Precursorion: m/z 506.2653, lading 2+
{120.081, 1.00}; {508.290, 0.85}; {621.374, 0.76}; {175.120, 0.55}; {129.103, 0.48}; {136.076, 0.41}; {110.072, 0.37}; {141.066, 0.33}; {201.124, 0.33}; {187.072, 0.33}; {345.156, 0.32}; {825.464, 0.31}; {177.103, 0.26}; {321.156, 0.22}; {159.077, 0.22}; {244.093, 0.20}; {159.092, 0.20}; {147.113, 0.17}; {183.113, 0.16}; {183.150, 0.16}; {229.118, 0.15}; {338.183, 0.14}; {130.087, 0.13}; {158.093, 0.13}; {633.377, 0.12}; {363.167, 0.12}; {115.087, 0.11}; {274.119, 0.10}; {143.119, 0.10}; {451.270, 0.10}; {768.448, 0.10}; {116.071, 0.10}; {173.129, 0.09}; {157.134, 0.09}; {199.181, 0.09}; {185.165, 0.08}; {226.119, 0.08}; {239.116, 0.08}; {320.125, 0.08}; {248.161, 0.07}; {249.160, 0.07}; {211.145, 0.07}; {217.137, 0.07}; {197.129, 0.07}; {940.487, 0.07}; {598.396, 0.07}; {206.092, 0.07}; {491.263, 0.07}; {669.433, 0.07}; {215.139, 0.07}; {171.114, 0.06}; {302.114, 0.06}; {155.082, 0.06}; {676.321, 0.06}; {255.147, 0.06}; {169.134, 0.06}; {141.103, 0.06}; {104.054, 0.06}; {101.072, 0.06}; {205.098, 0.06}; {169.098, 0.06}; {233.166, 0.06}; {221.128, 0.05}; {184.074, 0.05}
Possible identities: {"ADGFLGLYR": 0.99}
PTMs: none; Chemical formula: C47H70N12O13; Explained intensity: 54%; Bonds covered: 8 of 8; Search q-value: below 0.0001; Protein: Amino-acid transporter arg-13 (arg-13, Q01356)
Peak annotations: 120.08 -> Imm-F | 136.08 -> Imm-Y | 143.12 -> int(LG-CO) | 158.09 -> y1-NH3 | 159.08 -> a2 | 171.11 -> int(LG) | 175.12 -> y1 | 177.10 -> int(GF-CO) | 187.07 -> b2 | 205.10 -> int(GF) | 244.09 -> b3 | 320.13 -> int(DGF) | 321.16 -> y2-NH3 | 338.18 -> y2 | 451.27 -> y3 | 491.26 -> y4-NH3 | 508.29 -> y4 | 621.37 -> y5 | 768.45 -> y6 | 825.46 -> y7 | 940.49 -> y8

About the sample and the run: This one is from Neurospora crassa. Sample details: strain: FGSC 2489; genotype: wild type; medium: Vogel's salts, pre-grown on 2% sucrose; treatment: cellobiose; dose: 0.5%; time: 2 minute. Peptides were generated by digestion with trypsin. Recorded on Q Exactive.